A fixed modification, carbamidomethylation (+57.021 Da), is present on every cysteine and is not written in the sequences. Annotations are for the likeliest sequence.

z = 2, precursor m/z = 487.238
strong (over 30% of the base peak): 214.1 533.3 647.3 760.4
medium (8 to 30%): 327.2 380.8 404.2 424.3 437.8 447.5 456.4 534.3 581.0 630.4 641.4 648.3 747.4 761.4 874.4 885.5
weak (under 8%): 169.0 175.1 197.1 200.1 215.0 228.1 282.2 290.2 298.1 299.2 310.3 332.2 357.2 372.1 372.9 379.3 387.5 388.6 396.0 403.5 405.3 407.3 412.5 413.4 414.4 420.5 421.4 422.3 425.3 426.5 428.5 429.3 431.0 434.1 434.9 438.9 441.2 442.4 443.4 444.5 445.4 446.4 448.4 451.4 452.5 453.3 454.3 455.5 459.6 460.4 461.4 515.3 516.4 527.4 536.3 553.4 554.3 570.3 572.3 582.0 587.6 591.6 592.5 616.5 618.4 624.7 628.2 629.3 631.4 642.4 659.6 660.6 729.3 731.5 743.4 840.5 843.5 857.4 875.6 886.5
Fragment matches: 175.1: y1, 197.1: b2-NH3, 214.1: b2, 290.2: y2, 310.3: b3-NH3, 327.2: b3, 380.8: y6 2+, 404.2: y3, 405.3: y3 iso1, 424.3: b4-NH3, 425.3: b4-NH3 iso1, 437.8: y7 2+, 515.3: y4-H2O, 533.3: y4, 534.3: y4 iso1, 570.3: b5, 629.3: y5-H2O, 647.3: y5, 648.3: y5 iso1, 743.4: y6-NH3, 760.4: y6, 761.4: y6 iso1, 857.4: y7-NH3, 874.4: y7, 875.6: y7 iso1
Call: VNINENDR (confident)
Modifications: none | Elemental formula: C38H64N14O16 | Explained intensity: 56% | Cleavages seen: 7 of 7 | Protein: PB1 domain-containing protein (mhp683, Q5ZZM4) | Protein positions: 269-276 | Termini: one end was not made by the enzyme | Stretches of unproven order: none

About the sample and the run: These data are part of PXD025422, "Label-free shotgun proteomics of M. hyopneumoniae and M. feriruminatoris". Organisms in this study: Mesomycoplasma hyopneumoniae 232 and Mycoplasma feriruminatoris. Sample conditions: strain: 232; material: cells; medium: Hayflick medium without glucose with 0.5% sodium pyruvate; time: 48 h growth. Protease for the digest: trypsin. Instrument = LTQ Orbitrap Velos; fragmentation = CID. Fragment m/z values are accurate only to about 0.5.